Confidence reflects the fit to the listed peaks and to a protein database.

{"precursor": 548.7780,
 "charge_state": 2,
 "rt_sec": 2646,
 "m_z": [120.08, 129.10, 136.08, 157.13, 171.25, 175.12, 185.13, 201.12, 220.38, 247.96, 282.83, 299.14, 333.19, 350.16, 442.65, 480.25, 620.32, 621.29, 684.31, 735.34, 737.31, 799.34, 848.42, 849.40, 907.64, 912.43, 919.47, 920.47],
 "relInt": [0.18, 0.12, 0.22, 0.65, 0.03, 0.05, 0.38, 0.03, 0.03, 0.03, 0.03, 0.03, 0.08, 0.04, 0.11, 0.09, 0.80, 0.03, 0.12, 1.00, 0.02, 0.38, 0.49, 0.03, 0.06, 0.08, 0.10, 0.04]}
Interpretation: LAIDGM[Oxidation]FTGR, probability 0.99
Molecular formula: C47H77N13O15S
Precursor error: +2.9 ppm
Source protein: Outer membrane protein assembly factor BamA (HMPREF9195_01345, A0AA87NRY2)
Position in protein: 695-704
Precursor neutral mass: 1095.541 Da
Peak annotations:
imm. F: 120.08
a2: 157.13
y1: 175.12
b2: 185.13
y3: 333.19
y4: 480.25
y6-CH4SO: 620.32
y6: 684.31
y7-CH4SO: 735.34
y7: 799.34
y8-CH4SO: 848.42
y8: 912.43

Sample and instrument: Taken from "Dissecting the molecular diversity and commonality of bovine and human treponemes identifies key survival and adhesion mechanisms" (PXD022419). Conditions of this sample: material: cell pellet. Enzyme used for proteolysis: trypsin. Data acquired on Q Exactive.